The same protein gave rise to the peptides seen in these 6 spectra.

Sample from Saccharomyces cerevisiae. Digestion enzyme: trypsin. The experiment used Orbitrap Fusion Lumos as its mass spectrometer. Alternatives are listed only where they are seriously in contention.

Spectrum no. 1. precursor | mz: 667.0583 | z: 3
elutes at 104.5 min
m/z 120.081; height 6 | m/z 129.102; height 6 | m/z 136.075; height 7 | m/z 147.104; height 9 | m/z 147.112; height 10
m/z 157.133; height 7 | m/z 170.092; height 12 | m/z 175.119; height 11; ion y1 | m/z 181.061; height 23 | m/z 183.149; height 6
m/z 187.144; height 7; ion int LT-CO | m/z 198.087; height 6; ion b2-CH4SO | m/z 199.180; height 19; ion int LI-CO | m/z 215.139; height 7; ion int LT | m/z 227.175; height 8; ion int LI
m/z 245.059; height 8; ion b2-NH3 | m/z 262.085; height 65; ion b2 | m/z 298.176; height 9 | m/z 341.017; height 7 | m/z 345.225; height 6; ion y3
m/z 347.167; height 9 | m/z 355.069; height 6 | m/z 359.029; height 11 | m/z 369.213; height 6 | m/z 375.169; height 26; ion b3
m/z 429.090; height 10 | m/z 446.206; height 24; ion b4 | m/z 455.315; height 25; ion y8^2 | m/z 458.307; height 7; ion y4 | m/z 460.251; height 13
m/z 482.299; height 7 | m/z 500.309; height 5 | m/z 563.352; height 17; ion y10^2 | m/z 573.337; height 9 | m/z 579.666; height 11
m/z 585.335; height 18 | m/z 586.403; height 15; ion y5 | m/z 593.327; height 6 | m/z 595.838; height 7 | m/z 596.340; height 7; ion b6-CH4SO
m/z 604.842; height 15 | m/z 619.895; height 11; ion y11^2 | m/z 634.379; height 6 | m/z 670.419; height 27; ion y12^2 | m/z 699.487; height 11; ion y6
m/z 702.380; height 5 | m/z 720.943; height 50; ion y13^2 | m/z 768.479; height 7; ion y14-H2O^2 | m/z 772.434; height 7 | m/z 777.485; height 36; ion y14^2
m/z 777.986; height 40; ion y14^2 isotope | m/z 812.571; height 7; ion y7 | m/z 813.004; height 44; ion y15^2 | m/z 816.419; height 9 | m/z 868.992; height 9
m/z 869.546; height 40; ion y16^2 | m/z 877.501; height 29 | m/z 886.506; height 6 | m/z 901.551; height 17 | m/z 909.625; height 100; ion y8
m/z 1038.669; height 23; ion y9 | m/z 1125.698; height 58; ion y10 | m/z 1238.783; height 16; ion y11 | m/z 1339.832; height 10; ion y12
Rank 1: NM[Oxidation]LALTTLSEPLIKIGIR (prob. 99%)

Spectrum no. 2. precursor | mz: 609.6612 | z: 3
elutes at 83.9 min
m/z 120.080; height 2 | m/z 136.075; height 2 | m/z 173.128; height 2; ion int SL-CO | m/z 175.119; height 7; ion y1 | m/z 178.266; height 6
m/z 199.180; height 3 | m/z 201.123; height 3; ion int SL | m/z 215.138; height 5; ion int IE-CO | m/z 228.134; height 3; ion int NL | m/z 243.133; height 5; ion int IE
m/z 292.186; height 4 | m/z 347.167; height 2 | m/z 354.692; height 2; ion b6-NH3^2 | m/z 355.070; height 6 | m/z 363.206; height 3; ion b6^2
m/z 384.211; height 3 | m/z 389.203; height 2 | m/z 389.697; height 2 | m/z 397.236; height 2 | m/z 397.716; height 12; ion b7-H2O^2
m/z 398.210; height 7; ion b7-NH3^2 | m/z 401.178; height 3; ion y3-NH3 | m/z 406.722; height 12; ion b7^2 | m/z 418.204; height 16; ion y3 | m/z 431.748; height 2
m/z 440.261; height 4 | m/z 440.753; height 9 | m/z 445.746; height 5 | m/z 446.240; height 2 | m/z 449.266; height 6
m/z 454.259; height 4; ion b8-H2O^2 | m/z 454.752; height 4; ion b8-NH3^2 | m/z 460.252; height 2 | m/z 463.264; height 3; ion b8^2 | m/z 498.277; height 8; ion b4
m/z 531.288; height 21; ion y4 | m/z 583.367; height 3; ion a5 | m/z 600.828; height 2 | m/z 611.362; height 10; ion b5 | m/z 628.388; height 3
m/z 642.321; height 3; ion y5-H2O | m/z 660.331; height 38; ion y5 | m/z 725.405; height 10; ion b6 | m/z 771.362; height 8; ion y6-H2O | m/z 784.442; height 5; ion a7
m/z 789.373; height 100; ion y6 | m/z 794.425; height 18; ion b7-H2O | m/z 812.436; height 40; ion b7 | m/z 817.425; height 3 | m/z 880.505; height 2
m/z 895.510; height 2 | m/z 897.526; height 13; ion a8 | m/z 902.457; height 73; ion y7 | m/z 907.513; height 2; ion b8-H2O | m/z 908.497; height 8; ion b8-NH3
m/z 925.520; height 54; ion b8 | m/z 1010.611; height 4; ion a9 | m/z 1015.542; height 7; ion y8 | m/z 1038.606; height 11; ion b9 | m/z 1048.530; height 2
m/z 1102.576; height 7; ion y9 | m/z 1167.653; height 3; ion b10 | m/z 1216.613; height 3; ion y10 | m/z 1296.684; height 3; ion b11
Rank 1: LRNNLNSLIEEINER (prob. 99%)

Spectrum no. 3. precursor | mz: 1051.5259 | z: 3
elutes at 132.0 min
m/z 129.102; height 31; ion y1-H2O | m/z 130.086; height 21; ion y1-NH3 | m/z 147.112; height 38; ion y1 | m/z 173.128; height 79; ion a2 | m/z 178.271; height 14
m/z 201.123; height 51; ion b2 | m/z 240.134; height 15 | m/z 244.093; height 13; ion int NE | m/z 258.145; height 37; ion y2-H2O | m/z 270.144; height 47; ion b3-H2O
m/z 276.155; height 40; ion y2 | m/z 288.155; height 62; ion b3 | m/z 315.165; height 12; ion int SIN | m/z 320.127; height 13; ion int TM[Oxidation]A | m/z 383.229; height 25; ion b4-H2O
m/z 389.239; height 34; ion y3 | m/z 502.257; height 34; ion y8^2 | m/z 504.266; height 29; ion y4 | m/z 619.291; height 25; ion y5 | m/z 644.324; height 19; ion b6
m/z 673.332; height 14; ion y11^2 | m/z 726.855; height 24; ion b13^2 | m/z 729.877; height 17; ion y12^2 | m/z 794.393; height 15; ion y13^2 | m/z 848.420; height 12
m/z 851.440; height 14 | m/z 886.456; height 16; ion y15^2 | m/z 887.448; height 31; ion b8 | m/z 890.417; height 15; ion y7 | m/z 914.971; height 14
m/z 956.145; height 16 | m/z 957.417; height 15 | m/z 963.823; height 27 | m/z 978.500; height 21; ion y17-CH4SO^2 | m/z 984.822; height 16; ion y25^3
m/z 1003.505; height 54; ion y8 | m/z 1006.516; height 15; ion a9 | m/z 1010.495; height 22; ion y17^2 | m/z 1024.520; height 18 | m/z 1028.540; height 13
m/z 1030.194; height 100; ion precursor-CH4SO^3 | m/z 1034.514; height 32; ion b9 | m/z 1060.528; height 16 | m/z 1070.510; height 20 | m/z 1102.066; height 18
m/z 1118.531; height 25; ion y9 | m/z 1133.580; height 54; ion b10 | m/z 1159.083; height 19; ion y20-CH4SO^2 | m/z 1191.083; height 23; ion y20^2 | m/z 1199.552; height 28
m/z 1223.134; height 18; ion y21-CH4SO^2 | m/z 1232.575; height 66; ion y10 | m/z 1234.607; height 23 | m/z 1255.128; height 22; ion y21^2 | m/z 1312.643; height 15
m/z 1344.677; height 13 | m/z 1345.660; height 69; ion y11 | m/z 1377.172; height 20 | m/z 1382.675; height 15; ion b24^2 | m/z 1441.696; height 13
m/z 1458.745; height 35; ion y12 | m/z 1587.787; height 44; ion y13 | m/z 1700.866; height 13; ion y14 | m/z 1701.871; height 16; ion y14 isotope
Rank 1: SLSINEKDFVTM[Oxidation]AIEIINDIRDDDIEK (prob. 99%)

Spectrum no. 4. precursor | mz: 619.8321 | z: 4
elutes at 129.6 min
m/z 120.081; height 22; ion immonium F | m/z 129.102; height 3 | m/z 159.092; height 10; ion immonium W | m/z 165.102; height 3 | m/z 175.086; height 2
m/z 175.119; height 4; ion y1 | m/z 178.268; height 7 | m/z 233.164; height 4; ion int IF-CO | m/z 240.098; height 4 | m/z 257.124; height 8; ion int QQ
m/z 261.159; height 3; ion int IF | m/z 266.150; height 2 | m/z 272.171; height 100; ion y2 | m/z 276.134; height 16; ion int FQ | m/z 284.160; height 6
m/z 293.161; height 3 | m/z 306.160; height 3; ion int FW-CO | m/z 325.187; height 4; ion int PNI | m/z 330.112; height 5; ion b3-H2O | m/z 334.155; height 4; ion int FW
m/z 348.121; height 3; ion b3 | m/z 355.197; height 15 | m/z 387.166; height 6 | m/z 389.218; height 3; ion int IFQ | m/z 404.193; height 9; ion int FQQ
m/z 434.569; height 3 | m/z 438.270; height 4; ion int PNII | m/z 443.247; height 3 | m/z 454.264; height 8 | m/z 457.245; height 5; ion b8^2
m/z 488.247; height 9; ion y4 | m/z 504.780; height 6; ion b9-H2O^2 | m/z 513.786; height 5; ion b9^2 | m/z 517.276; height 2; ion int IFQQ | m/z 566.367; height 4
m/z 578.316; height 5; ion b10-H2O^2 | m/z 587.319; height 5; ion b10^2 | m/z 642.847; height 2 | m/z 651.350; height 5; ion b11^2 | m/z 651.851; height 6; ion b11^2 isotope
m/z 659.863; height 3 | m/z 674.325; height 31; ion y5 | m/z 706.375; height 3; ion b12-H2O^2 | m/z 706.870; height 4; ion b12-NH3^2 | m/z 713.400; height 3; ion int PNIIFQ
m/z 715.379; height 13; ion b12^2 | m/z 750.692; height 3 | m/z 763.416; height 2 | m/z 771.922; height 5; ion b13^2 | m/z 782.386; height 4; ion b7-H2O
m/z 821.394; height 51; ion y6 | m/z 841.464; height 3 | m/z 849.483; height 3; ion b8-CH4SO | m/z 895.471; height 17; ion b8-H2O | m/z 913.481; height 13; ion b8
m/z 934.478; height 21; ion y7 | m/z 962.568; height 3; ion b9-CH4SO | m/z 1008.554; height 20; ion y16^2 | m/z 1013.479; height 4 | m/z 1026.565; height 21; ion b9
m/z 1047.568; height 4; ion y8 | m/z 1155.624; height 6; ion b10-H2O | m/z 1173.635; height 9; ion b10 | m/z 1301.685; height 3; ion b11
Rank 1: EAM[Oxidation]LKPNIIFQQLLFWTDPR (prob. 99%)

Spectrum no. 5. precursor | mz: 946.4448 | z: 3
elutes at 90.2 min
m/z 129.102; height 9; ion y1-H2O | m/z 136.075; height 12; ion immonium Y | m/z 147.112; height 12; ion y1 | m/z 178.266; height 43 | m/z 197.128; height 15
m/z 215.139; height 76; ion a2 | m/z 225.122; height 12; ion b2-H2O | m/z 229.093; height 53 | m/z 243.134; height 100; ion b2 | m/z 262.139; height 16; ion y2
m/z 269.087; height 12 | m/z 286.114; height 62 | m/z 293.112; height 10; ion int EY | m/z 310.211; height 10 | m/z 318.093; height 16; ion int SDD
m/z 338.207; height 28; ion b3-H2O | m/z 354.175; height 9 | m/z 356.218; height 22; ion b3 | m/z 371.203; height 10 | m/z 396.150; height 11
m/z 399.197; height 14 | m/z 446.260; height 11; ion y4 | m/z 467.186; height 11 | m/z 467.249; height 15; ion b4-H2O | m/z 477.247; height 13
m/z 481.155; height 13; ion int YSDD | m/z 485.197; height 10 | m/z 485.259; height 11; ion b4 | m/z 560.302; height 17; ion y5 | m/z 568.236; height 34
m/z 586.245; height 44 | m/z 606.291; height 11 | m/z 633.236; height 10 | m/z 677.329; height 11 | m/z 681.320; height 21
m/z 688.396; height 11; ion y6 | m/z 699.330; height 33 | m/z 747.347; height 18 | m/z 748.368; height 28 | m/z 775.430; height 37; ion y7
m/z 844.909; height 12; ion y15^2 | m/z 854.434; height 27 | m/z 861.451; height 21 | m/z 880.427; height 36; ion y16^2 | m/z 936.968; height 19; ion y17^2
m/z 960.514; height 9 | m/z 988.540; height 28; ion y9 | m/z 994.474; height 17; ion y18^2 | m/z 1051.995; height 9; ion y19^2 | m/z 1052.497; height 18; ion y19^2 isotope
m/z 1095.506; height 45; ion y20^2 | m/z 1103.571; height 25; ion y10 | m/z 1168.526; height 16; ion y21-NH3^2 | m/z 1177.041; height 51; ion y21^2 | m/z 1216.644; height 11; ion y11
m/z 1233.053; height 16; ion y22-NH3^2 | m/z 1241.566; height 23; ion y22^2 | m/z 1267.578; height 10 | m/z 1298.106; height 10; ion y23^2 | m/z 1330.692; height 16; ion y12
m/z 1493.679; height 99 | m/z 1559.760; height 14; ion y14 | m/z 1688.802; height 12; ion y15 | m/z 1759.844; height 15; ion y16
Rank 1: ELLEYSDDIAENDNLDNVSKNALDK (prob. 99%)

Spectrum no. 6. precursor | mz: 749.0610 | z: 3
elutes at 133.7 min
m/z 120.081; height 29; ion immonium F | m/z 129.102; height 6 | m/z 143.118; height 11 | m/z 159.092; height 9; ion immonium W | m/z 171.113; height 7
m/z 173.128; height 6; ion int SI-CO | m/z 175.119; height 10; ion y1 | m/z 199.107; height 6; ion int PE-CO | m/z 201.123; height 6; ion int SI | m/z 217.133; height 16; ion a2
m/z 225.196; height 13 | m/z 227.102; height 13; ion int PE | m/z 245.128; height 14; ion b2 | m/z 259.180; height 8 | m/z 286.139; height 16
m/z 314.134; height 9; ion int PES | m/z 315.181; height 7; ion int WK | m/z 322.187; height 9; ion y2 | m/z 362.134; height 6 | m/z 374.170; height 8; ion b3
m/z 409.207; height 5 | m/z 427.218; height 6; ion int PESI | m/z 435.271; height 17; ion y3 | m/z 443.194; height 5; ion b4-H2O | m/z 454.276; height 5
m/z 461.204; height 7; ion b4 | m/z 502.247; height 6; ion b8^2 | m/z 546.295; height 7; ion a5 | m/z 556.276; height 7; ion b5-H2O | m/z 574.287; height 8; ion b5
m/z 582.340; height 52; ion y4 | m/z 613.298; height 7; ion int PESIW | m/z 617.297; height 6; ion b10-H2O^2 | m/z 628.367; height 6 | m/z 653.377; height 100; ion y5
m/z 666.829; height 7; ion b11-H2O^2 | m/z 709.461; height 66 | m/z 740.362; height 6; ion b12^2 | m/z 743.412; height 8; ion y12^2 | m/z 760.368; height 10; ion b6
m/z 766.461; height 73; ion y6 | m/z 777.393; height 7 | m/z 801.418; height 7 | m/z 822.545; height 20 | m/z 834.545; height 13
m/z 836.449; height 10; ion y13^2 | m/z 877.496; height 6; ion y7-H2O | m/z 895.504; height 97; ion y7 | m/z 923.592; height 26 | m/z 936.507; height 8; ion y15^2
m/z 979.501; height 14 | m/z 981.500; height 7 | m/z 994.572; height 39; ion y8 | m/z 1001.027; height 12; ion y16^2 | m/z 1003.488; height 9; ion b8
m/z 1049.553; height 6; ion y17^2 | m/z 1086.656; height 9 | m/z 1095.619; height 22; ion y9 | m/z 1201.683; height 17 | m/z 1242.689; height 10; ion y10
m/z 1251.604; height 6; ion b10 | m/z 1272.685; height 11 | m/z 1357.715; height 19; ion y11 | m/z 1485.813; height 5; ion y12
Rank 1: FPESIWKDFTVEIAFLFR (prob. 99%)

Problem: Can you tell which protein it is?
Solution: Condensin complex subunit 3 (YCG1, Q06680).

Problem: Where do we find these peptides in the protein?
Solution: FPESIWKDFTVEIAFLFR (346-363), NMLALTTLSEPLIKIGIR (449-466), SLSINEKDFVTMAIEIINDIRDDDIEK (470-496), EAMLKPNIIFQQLLFWTDPR (794-813), ELLEYSDDIAENDNLDNVSKNALDK (871-895), LRNNLNSLIEEINER (896-910).

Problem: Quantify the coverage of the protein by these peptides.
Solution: In residues: 123 of 1035, or 12%.